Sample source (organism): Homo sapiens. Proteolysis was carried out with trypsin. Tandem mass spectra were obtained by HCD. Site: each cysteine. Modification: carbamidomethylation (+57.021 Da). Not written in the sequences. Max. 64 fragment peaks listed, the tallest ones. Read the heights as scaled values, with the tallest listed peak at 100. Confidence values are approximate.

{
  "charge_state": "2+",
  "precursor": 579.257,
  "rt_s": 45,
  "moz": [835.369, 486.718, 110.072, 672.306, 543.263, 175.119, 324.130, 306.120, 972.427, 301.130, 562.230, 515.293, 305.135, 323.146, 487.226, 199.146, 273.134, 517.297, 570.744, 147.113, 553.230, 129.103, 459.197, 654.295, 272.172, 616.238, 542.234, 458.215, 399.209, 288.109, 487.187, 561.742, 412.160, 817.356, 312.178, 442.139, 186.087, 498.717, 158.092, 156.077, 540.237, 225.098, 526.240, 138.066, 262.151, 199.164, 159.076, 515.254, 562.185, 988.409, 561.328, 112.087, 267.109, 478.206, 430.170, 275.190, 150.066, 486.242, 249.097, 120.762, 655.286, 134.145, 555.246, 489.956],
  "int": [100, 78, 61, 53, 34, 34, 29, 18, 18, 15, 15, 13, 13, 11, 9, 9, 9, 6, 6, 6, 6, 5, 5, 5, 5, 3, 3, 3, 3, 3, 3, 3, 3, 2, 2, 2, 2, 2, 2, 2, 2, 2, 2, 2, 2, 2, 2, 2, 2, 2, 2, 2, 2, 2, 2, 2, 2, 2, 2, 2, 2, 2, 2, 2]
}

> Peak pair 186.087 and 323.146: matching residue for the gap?
It works out to 137.059, which fits histidine (H) (residue mass 137.059).

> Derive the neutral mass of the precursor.
1156.499 Da = 2 × (m/z − 1.00728).

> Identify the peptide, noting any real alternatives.
GQHYEGSSHR (99%)

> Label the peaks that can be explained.
110.072: imm(H) | 112.087: imm(R-NH3) | 158.092: a2 | 175.119: y1 | 186.087: b2 | 225.098: int SH | 273.134: int HY-CO | 301.130: int HY | 305.135: b3-H2O | 306.120: b3-NH3 | 312.178: y2 | 323.146: b3 | 399.209: y3 | 412.160: int HYE-H2O | 430.170: int HYE | 478.206: y8-NH3^2 | 486.242: y4 | 486.718: y8^2 | 526.240: y5-NH3 | 542.234: y9-NH3^2 | 543.263: y5 | 570.744: precursor-NH3^2 | 654.295: y6-H2O | 655.286: y6-NH3 | 672.306: y6 | 817.356: y7-H2O | 835.369: y7 | 972.427: y8

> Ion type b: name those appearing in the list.
b2 and b3.

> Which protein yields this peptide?
Cornulin (CRNN, Q9UBG3), residues 129 to 138.

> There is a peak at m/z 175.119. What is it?
You are looking at y1 at m/z 175.119, which corresponds to the last residue (R), charge 1+.